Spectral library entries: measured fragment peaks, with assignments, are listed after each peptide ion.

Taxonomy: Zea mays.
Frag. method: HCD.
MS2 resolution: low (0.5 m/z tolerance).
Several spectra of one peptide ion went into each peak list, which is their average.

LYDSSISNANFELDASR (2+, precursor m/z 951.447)
129.29	0.105
135.96	0.317 "Y immonium"
175.16	0.114 "y1"
228.23	0.434
229.18	0.121
249.17	0.295 "a2"
270.14	0.115
277.15	0.172 "b2"
279.13	0.127
327.31	0.302
331.23	0.203
333.24	0.294 "y3"
392.21	0.178 "b3"
448.26	0.164 "y4"
529.45	0.193
530.41	0.136
548.29	0.110 "b5-18"
561.39	0.184 "y5"
690.44	0.171 "y6"
837.58	0.187 "y7"
842.53	0.438
843.52	0.221
870.76	0.111
913.52	0.315
914.56	0.164
1022.56	0.345 "y9"
1023.58	0.169 "y9 13C"
1026.61	0.150
1027.57	0.130
1136.57	0.286 "y10"
1137.61	0.161 "y10 13C"
1223.63	1.000 "y11"
1224.61	0.629 "y11 13C"
1225.68	0.131
1336.73	0.211 "y12"
1337.76	0.173 "y12 13C"
1348.76	0.107
1423.77	0.151 "y13"
1510.79	0.120 "y14"
1625.87	0.123 "y15"
Assignment confidence: very high, 99%